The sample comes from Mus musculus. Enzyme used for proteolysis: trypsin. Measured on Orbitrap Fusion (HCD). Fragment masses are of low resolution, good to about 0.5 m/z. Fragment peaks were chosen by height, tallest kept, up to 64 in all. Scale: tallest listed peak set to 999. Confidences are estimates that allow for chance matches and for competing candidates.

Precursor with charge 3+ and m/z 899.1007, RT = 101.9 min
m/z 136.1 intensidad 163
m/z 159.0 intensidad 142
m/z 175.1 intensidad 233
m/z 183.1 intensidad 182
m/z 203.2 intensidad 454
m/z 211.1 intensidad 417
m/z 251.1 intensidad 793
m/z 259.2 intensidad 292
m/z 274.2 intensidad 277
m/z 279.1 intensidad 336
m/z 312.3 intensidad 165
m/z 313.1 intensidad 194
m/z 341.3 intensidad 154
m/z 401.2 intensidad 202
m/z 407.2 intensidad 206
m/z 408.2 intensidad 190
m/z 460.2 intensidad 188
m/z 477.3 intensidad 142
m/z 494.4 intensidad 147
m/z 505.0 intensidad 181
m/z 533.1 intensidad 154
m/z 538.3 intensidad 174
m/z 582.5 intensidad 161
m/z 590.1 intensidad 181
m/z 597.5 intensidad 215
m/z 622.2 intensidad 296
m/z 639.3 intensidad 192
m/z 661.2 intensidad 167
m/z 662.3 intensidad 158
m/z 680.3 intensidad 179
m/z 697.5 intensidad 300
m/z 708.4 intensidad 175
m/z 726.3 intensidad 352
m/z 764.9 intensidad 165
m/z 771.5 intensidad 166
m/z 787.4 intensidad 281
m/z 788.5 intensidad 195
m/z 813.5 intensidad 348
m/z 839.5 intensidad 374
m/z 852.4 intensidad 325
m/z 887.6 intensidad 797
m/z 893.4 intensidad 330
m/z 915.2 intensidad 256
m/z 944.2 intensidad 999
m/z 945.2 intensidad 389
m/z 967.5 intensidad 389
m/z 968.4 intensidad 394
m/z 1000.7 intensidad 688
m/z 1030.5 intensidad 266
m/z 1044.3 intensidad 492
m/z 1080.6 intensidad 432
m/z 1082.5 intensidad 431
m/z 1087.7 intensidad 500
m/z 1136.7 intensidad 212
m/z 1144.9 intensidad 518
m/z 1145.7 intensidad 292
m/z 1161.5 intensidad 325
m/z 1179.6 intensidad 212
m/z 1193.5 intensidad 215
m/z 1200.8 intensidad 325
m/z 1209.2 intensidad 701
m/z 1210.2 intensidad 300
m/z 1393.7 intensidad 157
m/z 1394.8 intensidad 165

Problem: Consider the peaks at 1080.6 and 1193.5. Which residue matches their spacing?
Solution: Difference 112.9, in line with leucine or isoleucine (L/I) (residue mass 113.1).

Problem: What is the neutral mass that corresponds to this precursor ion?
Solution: The neutral mass is 2694.280 Da, from (m/z − 1.00728) × 3.

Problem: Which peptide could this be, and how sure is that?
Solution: FMENSSIIACYNELIQIEHGEVR (0.99)

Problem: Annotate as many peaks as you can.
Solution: 175.1: y_1 +R; 274.2: y_2 +V; 460.2: y_4 +GE; 726.3: y_6 +EH; 839.5: y_7 +I; 967.5: y_8 +Q; 1080.6: y_9 +I; 1193.5: y_10 +L; 852.4: y_14++; 887.6: y_15++ +A; 944.2: y_16++ +I; 1000.7: y_17++ +I; 1044.3: y_18++ +S; 1087.7: y_19++ +S; 1144.9: y_20++ +N; 1209.2: y_21++ +E; 279.1: b_2 +FM; 708.4: y_6-H2O; 251.1: a_2; 597.5: y_10++ or y_5; 893.4: precursor-H2O+++; 136.1: imm Y

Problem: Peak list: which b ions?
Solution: b2.

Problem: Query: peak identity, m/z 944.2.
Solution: The peak at m/z 944.2 belongs to y_16++, i.e. the last 16 residues (IACYNELIQIEHGEVR), charge 2+.